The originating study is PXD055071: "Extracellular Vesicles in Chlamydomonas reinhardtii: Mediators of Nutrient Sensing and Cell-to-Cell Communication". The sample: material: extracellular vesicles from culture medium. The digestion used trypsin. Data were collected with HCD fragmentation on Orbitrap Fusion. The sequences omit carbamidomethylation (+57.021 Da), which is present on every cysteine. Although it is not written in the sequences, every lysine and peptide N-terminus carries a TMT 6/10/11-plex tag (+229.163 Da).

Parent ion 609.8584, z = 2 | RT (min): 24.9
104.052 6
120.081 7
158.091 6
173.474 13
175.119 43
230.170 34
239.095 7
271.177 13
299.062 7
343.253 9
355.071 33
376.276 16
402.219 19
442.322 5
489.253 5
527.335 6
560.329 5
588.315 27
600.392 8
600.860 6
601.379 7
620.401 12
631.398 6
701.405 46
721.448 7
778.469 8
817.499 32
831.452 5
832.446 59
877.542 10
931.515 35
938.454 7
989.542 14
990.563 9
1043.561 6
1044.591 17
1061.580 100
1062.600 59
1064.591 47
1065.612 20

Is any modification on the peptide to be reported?
No, none to report.

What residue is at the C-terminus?
It is arginine (R).

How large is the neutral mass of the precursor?
The neutral mass is 1217.702 Da, from (m/z − 1.00728) × 2.

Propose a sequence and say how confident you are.
1. GDSVIMVLR [99%]

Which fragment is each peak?
104.05 = imm M | 158.09 = y1-NH3 | 175.12 = y1 | 230.17 = intact tag | 271.18 = y2-NH3 | 402.22 = b2 | 489.25 = b3 | 560.33 = a4 | 588.32 = b4 | 600.86 = precursor-H2O 2+ | 631.40 = y5 | 701.41 = b5 | 817.50 = y7 | 832.45 = b6 | 931.52 = b7 | 1044.59 = b8

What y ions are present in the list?
y1, y5 and y7.

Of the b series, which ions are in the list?
b2, b3, b4, b5, b6, b7 and b8.

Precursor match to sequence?
Expected m/z 609.8575; deviation +1.4 ppm.

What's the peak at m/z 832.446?
The ion at m/z 832.446 is b6, corresponding to the first 6 residues (GDSVIM), charge 1+.